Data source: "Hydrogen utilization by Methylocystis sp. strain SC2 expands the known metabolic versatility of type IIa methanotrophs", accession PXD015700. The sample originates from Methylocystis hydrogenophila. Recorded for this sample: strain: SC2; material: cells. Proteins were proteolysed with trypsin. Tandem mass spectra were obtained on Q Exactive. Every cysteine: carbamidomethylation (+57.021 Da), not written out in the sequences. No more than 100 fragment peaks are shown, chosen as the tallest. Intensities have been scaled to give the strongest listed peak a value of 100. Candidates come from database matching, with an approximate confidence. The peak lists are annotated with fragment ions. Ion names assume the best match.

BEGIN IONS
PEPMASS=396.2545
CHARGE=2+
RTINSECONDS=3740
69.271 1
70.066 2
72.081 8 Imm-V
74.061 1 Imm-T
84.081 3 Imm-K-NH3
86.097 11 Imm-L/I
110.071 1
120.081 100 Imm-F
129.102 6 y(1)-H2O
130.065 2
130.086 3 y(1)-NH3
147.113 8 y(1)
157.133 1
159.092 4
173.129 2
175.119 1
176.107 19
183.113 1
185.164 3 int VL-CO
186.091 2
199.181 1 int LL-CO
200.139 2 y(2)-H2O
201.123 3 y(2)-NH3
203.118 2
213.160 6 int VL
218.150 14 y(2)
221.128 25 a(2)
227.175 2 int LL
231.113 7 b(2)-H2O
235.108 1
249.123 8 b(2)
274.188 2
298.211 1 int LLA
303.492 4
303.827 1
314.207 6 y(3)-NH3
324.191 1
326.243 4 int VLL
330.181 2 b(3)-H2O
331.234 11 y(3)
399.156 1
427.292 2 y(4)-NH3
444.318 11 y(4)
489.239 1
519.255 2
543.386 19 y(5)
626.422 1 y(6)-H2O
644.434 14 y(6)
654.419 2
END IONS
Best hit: FTVLLAK 99%
Molecular formula: C39H66N8O9
Bonds covered: 6 of 6
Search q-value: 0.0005
Measured neutral mass: 790.494 Da